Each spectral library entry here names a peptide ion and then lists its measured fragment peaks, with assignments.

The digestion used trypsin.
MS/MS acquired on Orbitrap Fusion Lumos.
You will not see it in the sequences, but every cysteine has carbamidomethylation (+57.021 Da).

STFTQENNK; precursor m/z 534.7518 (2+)
116.070: 25
120.080: 81 [Imm-F]
129.102: 20 [y1-H2O]
136.076: 21
143.081: 24
147.113: 8 [y1]
161.092: 36 [a2]
171.076: 10 [b2-H2O]
175.119: 9
176.107: 7
189.087: 29 [b2]
221.128: 26 [int. TF-CO]
226.119: 6
231.113: 6 [int. TF-H2O]
244.129: 5 [y2-NH3]
244.166: 4
249.123: 15 [int. TF]
255.145: 15
258.109: 3 [int. QE]
261.156: 16 [y2]
265.119: 11
272.172: 6
318.145: 18 [b3-H2O]
323.135: 3
341.147: 5
358.173: 6 [y3-NH3]
359.165: 9
367.179: 3 [y6++]
375.199: 25 [y3]
417.255: 3
419.197: 3 [b4-H2O]
434.167: 3
452.175: 4
459.219: 11
469.199: 3
470.311: 5
486.228: 10 [y4-H2O]
487.217: 7 [y4-NH3]
504.242: 32 [y4]
530.341: 4
547.232: 3
597.260: 4
598.248: 4
614.289: 14 [y5-H2O]
615.275: 35 [y5-NH3]
620.261: 3
632.301: 38 [y5]
660.387: 5
715.340: 5 [y6-H2O]
716.320: 10 [y6-NH3]
717.301: 3
733.348: 100 [y6]
743.326: 4
774.411: 8
775.414: 28
807.290: 4
845.375: 5
862.402: 24 [y7-H2O]
863.394: 12 [y7-NH3]
864.386: 5
880.420: 51 [y7]
881.412: 28
904.456: 12
963.452: 7 [y8-H2O]
Chance of being right: 99%

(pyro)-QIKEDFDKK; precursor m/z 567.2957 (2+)
110.071: 2
120.081: 3 [Imm-F]
129.102: 40 [y1-H2O]
130.086: 8 [y1-NH3]
136.076: 4
147.113: 15 [y1]
148.433: 12
173.129: 4
175.119: 7
178.247: 2
183.113: 4
187.070: 3
197.128: 5 [a2]
201.124: 5
217.081: 3
226.118: 3
226.155: 4
229.119: 3
244.131: 2
244.166: 15
257.198: 3 [y2-H2O]
275.208: 17 [y2]
288.203: 3
312.155: 3
345.225: 4
357.251: 3
390.235: 2 [y3]
446.236: 3 [y7-H2O++]
455.238: 5 [y7++]
464.251: 5 [b4-H2O]
482.262: 7 [b4]
535.787: 3
537.304: 4 [y4]
575.285: 3
597.288: 12 [b5]
615.301: 5
635.272: 4
652.332: 6 [y5]
704.321: 11
716.372: 3
744.367: 3
745.350: 3
760.296: 3
761.318: 2
763.363: 5 [y6-H2O]
764.379: 2
777.319: 45
781.374: 12 [y6]
803.389: 8
842.380: 2
859.385: 16 [b7]
879.398: 8
890.401: 12
905.419: 4
906.411: 3
909.456: 3
932.435: 7
987.473: 7 [b8]
1005.480: 6
1019.464: 10
1097.545: 4
1115.569: 12
1133.579: 100 [parent]
1224.580: 4
Chance of being right: 99%

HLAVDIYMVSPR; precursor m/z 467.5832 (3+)
129.102: 23
130.065: 9
130.086: 8
136.076: 100 [Imm-Y]
147.112: 15
157.133: 6 [int. LA-CO]
169.133: 5
175.119: 25 [y1]
183.112: 7
185.129: 6 [int. LA]
185.164: 8
197.128: 11
201.123: 23 [int. DI-CO]
219.113: 12
223.155: 15 [a2]
229.117: 6 [int. DI]
233.165: 11
235.107: 8
240.133: 9
242.150: 8
244.165: 6
251.150: 28 [b2]
255.145: 21 [y2-NH3]
258.145: 8
263.102: 10
267.115: 10
272.171: 11 [y2]
284.196: 7 [int. LAV]
304.175: 7 [b3-H2O]
317.175: 17
322.187: 15 [b3]
325.655: 7
334.170: 7
342.177: 8 [y3-NH3]
355.234: 7
359.203: 31 [y3]
399.224: 8 [int. LAVD]
405.234: 7
413.664: 6
421.256: 7 [b4]
458.271: 82 [y4]
480.244: 16
486.265: 7
536.282: 81 [b5]
540.258: 7
550.285: 10
589.311: 93 [y5]
593.328: 8
603.346: 7
614.324: 7
621.370: 11 [a6]
641.304: 9
649.364: 50 [b6]
674.381: 27
688.309: 5
706.435: 10
708.358: 6
713.359: 5
752.371: 34 [y6]
784.422: 6
804.323: 12
810.334: 7
812.426: 13 [b7]
933.384: 29
Chance of being right: 99%